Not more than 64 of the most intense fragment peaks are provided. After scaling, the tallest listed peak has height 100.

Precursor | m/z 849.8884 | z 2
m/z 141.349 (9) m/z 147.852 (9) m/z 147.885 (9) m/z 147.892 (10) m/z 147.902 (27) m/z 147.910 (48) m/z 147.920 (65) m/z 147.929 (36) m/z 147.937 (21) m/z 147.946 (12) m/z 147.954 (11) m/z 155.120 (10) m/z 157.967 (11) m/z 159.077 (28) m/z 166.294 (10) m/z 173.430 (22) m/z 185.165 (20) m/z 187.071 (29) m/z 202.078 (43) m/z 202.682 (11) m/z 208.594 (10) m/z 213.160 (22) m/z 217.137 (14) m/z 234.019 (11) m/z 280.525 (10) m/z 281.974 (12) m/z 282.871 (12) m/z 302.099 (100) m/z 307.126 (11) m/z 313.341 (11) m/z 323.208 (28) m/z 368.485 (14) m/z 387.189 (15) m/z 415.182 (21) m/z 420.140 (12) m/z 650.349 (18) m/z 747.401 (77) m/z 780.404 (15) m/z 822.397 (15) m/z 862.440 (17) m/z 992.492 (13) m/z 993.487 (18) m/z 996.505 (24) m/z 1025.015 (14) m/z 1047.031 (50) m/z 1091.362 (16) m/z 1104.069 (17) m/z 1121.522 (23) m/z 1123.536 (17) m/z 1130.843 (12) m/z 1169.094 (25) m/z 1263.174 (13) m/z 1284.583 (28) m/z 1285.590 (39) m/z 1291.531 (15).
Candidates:
  DADIYEMNPPKYDK (99%)
Molecular formula: C75H111N17O26S; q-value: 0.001; Observed mass: 1697.762 Da; Residues the ladder does not order: D1-A2, M7-N8, P10-K14
Interpreted peaks: 302.10 [b3], 747.40 [y6], 1285.59 [y10 iso1], 187.07 [b2], 1284.58 [y10], 323.21 [int(PPK)], 159.08 [a2], 1121.52 [y9], 415.18 [b4], 650.35 [y5], 387.19 [a4], 992.49 [y8]

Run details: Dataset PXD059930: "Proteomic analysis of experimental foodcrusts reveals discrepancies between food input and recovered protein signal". Digest: trypsin. The mass spectrometer used was Orbitrap Fusion, with HCD as the fragmentation method.